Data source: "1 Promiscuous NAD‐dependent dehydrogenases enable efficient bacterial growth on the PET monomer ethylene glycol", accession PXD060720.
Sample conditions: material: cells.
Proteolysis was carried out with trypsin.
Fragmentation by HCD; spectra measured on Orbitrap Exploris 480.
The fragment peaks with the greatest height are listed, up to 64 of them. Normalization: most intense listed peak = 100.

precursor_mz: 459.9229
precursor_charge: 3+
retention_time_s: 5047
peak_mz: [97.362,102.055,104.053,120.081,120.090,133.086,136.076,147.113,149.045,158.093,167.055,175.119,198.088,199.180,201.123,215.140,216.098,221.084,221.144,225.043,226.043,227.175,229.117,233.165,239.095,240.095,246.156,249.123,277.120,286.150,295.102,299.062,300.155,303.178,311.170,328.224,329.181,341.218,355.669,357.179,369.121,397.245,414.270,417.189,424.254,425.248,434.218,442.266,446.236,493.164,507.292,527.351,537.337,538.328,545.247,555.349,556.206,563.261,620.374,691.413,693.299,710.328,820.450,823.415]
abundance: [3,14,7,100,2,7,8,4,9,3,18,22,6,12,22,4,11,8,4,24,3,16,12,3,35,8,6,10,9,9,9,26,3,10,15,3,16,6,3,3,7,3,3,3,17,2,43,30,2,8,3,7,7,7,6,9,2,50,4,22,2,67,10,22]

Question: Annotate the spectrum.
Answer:
102.06,imm E
104.05,imm M
120.08,imm F
158.09,y1-NH3+
175.12,y1+
198.09,internal-NT-H2O
199.18,a2+
215.14,internal-TL
216.10,internal-NT
227.18,b2+
249.12,internal-FE-CO
277.12,internal-FE
286.15,y2-NH3+
303.18,y2+
311.17,internal-LNT-H2O
328.22,internal-TLL
329.18,internal-LNT
341.22,b3+
355.67,y5++
414.27,a4+
417.19,y3-NH3+
424.25,b4-H2O+
434.22,y3+
442.27,b4+
537.34,b5-H2O+
538.33,b5-NH3+
545.25,y4-H2O+
555.35,b5+
563.26,y4+
693.30,y5-NH3+
710.33,y5+
823.42,y6+

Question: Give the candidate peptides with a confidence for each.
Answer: ILNTLLFEMQR
ID confidence: 0.99

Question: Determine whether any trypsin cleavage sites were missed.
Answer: There are none.